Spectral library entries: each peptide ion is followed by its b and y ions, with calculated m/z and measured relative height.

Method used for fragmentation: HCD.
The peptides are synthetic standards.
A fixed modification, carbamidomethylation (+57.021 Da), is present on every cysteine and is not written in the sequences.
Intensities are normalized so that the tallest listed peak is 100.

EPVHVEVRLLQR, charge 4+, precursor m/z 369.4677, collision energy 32
175.119	20	y1
227.103	35	b2
303.178	9	y2
343.227	4	y5++
383.900	100	y9+++
392.761	72	y6++
416.262	8	y3
416.923	9	y10+++
449.274	5	y11+++
457.283	52	y7++
506.817	99	y8++
529.346	10	y4
575.346	38	y9++
624.880	10	y10++

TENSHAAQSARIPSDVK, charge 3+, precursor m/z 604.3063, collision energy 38
147.113	100	y1
181.108	8	y3++
231.098	39	b2
246.181	81	y2
545.293	16	y5
577.271	12	b11++
586.325	9	y11++
621.844	11	y12++
633.813	8	b12++
682.339	8	b13++
690.373	18	y13++
783.369	35	b15++
855.432	26	y16++
972.547	10	y9
1100.606	7	y10
1171.643	17	y11
1242.680	9	y12

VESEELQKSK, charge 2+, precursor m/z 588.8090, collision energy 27
147.113	21	y1
229.118	54	b2
234.145	17	y2
316.150	8	b3
362.240	8	y3
474.753	67	y8++
490.298	8	y4
539.275	42	y9++
603.382	8	y5
732.425	17	y6
861.468	12	y7
948.500	100	y8
1030.505	12	b9
1077.542	17	y9

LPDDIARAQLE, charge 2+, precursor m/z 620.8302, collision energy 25
148.060	7	y1
211.144	13	b2
261.145	11	y2
326.171	5	b3
389.203	2	y3
441.198	9	b4
490.762	26	b9++
547.304	24	b10++
554.282	5	b5
564.288	100	y10++
616.341	5	y5
625.319	2	b6
687.378	17	y6
781.420	3	b7
800.462	8	y7
852.457	2	b8
915.489	8	y8
980.516	11	b9
1030.516	22	y9
1127.569	10	y10

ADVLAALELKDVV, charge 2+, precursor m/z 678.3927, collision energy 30
118.086	16	y1
217.155	8	y2
286.140	100	b3
399.224	17	b4
460.277	31	y4
470.261	19	b5
541.298	18	b6
570.319	17	b11++
573.361	21	y5
654.382	9	b7
702.403	15	y6
783.425	12	b8
815.487	22	y7
886.524	33	y8
896.509	7	b9
957.562	25	y9
1024.604	2	b10
1070.646	4	y10
1139.631	68	b11
1238.699	11	b12

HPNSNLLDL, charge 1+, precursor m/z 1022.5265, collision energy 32
235.119	100	b2
349.162	5	b3
550.237	10	b5
663.321	18	b6
776.405	15	b7
885.468	32	y8
891.432	26	b8